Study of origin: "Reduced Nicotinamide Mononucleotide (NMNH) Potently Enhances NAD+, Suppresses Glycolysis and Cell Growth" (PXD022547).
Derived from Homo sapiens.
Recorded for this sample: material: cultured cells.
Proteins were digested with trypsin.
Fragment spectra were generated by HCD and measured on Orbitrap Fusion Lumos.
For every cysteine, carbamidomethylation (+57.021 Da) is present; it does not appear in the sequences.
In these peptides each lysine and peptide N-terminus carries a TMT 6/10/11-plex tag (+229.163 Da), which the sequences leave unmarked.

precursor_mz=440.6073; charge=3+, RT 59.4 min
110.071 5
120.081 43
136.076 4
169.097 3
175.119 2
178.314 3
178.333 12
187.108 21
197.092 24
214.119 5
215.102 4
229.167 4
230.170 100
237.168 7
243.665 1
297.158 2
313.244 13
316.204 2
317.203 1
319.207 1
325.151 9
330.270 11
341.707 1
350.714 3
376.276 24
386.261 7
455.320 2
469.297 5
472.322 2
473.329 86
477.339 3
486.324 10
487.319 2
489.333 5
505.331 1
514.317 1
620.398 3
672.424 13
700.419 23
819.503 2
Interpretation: NLGVSFPK (90%)
Modifications: only the fixed ones
Mass error: -1.1 ppm
Matched intensity: 72%
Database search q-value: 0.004
Neutral mass: 1318.800 Da
Residues whose order the peaks leave open: N1-G3, V4-S5
Marked peaks: 376.276 y1; 473.329 y2; 237.168 y2++; 620.398 y3; 514.317 b3; 700.419 b5; 455.320 y2-H2O; 486.324 a3; 672.424 a5; 169.097 internal VS-H2O; 187.108 internal VS; 120.081 imm F; 230.170 cleaved tag